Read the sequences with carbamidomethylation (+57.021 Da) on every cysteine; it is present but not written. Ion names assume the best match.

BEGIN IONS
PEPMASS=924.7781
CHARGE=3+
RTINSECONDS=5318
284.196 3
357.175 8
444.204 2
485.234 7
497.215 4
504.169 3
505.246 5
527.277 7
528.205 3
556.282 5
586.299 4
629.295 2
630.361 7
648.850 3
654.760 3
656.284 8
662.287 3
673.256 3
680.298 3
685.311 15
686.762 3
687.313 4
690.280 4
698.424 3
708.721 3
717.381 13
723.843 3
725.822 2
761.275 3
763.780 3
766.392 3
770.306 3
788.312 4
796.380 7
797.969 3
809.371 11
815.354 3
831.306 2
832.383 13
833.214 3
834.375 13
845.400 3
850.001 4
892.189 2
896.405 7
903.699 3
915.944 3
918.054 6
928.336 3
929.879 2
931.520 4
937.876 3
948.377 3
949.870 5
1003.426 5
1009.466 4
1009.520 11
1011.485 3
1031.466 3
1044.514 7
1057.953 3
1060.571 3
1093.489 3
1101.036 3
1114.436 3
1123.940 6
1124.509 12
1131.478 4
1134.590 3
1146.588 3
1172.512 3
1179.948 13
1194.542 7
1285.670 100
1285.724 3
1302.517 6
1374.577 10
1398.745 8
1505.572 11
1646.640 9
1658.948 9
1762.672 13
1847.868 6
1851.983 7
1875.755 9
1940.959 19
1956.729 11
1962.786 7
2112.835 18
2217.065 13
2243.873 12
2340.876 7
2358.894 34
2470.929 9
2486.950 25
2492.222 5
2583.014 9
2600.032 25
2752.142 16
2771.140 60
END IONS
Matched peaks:
- y12, 1285.670
- y19, 1940.959
- b6, 685.311
- b7, 832.383
- y21, 2217.065
- y6, 717.381
- b13, 1374.577
- b3, 357.175
- y13, 1398.745
- y20 2+, 1044.514
- b4, 485.234
- y5, 630.361
- b5, 556.282
- y11-NH3 2+, 586.299
- y8, 931.520
- b7-NH3, 815.354
- y9, 1060.571
ID: DIQQAEFPSGDDALPGAETLSDLVQR (confidence 0.90)
Calculated monoisotopic mass: 2771.3250 Da | Bond coverage: 11 of 25 | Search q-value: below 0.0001 | Protein match: Laminin subunit gamma-2 (lamc2, A0A6P6JPU8) | Protein positions: 690-715 | Neutral mass: 2771.312 Da | Order not fixed by the main ion series: D1-Q3, P8-A13, P15-A17, T19-L20, D22-R26

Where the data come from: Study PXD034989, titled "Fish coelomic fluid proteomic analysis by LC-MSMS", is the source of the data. The digest was prepared with trypsin. Instrument used: timsTOF Pro.